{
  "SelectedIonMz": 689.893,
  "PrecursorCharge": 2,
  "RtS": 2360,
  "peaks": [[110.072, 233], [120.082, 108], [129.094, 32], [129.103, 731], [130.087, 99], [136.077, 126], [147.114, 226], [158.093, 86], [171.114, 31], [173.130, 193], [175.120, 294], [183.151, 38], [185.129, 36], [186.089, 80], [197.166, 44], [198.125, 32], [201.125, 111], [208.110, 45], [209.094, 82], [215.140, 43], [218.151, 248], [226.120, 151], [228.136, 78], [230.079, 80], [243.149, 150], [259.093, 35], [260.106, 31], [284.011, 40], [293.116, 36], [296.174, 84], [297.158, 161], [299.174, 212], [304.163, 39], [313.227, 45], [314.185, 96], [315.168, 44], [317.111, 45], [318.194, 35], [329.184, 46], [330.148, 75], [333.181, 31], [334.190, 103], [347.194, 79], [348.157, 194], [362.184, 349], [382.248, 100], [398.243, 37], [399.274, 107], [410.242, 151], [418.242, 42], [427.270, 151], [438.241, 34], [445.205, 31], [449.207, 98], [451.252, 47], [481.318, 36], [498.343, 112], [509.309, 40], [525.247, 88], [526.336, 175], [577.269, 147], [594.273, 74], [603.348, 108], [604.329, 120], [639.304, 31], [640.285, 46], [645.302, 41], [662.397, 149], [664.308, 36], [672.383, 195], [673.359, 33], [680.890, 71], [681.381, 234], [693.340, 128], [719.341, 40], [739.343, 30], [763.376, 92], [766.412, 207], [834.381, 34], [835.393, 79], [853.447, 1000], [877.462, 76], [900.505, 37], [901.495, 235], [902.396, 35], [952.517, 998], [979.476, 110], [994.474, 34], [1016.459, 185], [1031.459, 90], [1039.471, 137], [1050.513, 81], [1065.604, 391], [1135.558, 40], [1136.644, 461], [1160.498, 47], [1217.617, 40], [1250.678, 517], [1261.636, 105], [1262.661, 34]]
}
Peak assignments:
136.077 → imm(Y)
158.093 → y1-NH3
173.130 → internal SL-CO
175.120 → y1
185.129 → internal AL
186.089 → internal NA
201.125 → internal SL
226.120 → b2-NH3
243.149 → b2
296.174 → b3-H2O
297.158 → b3-NH3
299.174 → internal NAL
304.163 → y2
314.185 → b3
398.243 → internal NALV
399.274 → a4
410.242 → b4-NH3
427.270 → b4
498.343 → a5
509.309 → b5-NH3
526.336 → b5
603.348 → y5
680.890 → p-H2O²⁺
681.381 → p-NH3²⁺
766.412 → y6
853.447 → y7
952.517 → y8
1065.604 → y9
1136.644 → y10
1250.678 → y11
What it could be:
#1 KNALVSYSLVER, 0.99
Monoisotopic mass: 1377.7616 Da
Matched intensity: 51%
Backbone bonds with an ion: 9 of 11
Protein match: Protocadherin alpha-12 (PCDHA12, Q9UN75)
Organism: Homo sapiens
Stretches of unproven order: S8-V10

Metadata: The sample was obtained from Homo sapiens. MS2 fragmentation method: HCD.